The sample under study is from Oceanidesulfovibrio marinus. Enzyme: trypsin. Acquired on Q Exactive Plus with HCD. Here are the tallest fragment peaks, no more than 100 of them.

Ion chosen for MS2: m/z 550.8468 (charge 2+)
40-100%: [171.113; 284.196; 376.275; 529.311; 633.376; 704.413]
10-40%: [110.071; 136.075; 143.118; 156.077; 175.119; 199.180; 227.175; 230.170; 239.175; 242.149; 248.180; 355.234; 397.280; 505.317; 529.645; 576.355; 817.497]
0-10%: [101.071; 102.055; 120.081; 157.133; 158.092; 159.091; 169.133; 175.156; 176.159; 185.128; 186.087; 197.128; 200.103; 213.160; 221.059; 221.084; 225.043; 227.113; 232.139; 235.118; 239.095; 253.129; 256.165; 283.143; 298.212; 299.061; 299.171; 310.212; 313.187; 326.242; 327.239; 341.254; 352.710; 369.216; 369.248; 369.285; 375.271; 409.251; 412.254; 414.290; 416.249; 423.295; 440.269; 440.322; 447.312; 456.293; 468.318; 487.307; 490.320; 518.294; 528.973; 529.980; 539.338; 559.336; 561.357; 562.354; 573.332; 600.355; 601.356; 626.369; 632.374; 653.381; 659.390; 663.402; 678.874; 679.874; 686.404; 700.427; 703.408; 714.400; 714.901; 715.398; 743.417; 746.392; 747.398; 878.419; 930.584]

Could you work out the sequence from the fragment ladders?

The precursor ion at m/z 550.8468 carries charge 2+, so its neutral mass is 1099.679 Da.

y series, reading in from the C-terminus, initial value water plus a proton (19.018):
y1 376.275: +357.257 = K(+229.16)
y2 505.317: +129.042 = E
y3 576.355: +71.038 = A
y4 633.376: +57.021 = G
y5 704.413: +71.037 = A
y6 817.497: +113.084 = L/I
y7 930.584: +113.087 = L/I
The last y ion falls 170.10 short of MH+, which corresponds to tentatively A + V, or G + L/I, order unknown

b series, N-terminal residue first, counted from a proton (1.007):
b2 171.113: +170.106 = tentatively A + V, or G + L/I, order unknown
b3 284.196: +113.083 = L/I
b4 397.280: +113.084 = L/I
b5 468.318: +71.038 = A

Putting the steps together: [170.106]LLAGAEK[+229.1629]. This is not a full sequence. L stands for leucine or isoleucine, which have the same mass.

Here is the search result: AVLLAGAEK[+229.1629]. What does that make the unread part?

170.106 Da is AV, whose residues add up to 170.106.
Peptide mass: 1099.680 Da (calculated).

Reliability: 0.99
Ions assigned:
mz,ion
102.055,Imm-E
143.118,a2
157.133,int LA-CO
171.113,b2
185.128,int LA
199.180,int LL-CO
200.103,int AGA
213.160,int VL
227.175,int LL
230.170,whole tag
242.149,int LAG
284.196,b3
298.212,int LLA
313.187,int LAGA
326.242,int VLL
352.710,y5 2+
355.234,int LLAG
369.285,a4
376.275,y1
397.280,b4
409.251,y6 2+
440.322,a5
468.318,b5
487.307,y2-H2O
505.317,y2
576.355,y3
633.376,y4
686.404,y5-H2O
704.413,y5
817.497,y6
930.584,y7